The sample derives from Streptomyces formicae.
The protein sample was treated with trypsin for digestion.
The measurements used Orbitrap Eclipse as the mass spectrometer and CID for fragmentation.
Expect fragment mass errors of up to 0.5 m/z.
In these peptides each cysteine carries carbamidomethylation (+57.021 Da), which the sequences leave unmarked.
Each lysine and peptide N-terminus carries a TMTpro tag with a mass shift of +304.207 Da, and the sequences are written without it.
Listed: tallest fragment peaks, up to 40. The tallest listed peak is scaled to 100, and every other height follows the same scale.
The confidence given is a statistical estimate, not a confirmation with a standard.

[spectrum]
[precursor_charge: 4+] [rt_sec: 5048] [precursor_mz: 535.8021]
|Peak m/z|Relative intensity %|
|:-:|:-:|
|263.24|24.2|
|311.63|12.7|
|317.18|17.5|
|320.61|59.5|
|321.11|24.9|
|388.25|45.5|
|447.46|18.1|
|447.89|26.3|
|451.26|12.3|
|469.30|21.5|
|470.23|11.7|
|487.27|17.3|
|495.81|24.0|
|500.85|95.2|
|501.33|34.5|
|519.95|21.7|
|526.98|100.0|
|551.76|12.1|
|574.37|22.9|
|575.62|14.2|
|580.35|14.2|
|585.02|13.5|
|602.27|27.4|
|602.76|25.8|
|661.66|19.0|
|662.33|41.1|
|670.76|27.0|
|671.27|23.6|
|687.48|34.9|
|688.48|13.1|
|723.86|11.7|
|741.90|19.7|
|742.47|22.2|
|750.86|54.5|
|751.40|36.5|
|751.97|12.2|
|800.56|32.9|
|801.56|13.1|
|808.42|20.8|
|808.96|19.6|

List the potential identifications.
VAVLLHTYLADDHAAAR
ID confidence: 99%
Runners-up: -

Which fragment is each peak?
ion	m/z
y5++	263.24
y3	317.18
y6++	320.61
y4	388.25
y12+++	447.89
b6++	469.30
b7++	519.95
y10++	551.76
b3	574.37
y11++	602.27
y12++	670.76
b4	687.48
b4 isotope	688.48
b11++	750.86
b5	800.56
b5 isotope	801.56
b12++ or y8-H2O	808.42

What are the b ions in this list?
b3, b4, b5, b6, b7 and b11.

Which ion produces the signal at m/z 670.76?
m/z 670.76 is y12++: the last 12 residues (HTYLADDHAAAR), charge 2+.

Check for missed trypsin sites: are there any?
It has none.

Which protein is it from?
Carrier domain-containing protein (KY5_2298c, A0A291Q723), residues 809 to 825.